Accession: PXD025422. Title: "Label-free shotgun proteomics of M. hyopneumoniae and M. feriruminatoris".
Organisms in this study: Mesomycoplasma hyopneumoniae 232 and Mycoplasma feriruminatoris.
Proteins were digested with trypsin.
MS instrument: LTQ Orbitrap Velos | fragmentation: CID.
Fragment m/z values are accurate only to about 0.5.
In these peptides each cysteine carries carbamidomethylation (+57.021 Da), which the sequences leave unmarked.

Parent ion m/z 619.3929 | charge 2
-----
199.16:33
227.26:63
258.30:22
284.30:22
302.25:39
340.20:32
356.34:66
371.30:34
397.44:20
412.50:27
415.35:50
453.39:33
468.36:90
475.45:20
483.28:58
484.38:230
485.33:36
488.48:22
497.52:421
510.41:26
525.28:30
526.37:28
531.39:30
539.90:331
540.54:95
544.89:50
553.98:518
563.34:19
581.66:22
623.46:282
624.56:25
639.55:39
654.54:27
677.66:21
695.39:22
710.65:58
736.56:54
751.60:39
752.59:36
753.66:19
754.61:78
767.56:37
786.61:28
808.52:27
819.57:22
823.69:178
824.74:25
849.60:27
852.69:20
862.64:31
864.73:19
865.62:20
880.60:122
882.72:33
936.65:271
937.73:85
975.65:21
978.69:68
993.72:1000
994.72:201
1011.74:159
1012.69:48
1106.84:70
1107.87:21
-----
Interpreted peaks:
302.25  y3 +GIL
415.35  y4 +L
754.61  y7 +PEI
882.72  y8 +K
1011.74  y9 +E
356.34  b3 +LLE
484.38  b4 +K
710.65  b6 +PE
823.69  b7 +I
936.65  b8 +L
993.72  b9 +G
284.30  y3-H2O
397.44  y4-H2O
639.55  y6-H2O
736.56  y7-H2O
864.73  y8-H2O
865.62  y8-NH3
975.65  b9-H2O
497.52  b9++ or y9-H2O++
553.98  b10++ or y10-H2O++
485.33  b4 isotope
824.74  b7 isotope
937.73  b8 isotope
1012.69  y9 isotope
Likeliest peptide: LLEKPEILGIL (prob. 99%)
PTMs: none; Theoretical neutral mass: 1236.7693 Da; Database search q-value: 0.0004; Observed mass: 1236.771 Da; Peptide ends: one end was not made by the enzyme; Order not shown by the fragments: P5-E6